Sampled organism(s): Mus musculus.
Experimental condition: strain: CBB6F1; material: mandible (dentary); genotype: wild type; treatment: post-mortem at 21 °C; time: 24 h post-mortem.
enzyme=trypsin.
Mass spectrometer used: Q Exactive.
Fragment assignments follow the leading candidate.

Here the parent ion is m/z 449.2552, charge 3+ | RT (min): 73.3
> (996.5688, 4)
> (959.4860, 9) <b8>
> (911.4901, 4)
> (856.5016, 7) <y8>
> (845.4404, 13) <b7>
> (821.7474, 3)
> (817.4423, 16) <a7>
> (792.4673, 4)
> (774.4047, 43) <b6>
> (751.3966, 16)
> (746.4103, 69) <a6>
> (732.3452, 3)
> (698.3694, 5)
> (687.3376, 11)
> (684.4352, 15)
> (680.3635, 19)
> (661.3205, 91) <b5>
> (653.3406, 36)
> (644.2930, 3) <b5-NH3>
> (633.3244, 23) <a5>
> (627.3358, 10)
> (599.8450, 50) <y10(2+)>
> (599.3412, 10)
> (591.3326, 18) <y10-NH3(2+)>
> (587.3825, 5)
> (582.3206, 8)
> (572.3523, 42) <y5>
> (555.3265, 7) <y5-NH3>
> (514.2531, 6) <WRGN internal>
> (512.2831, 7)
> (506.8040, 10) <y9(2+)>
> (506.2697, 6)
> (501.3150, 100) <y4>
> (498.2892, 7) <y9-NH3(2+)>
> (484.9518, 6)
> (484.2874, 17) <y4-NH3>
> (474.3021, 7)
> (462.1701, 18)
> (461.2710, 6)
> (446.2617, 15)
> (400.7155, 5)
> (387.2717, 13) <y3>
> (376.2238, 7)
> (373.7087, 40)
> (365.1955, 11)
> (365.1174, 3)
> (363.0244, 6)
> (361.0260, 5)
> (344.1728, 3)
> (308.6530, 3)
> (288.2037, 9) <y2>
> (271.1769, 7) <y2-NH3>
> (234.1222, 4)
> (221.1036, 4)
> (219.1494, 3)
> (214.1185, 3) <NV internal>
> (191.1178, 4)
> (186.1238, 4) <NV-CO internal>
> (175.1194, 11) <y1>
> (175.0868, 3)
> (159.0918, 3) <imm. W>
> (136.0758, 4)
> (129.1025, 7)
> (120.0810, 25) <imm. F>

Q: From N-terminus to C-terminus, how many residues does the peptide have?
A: Residues: 11.

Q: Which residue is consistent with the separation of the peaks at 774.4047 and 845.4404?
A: gap=71.0357; residue=alanine (A); residue mass=71.0371

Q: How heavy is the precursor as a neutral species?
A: Neutral mass = 3 × (m/z − 1.00728) = 1344.744 Da.

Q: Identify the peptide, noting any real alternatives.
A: FWRGNLANVIR
Assignment confidence: high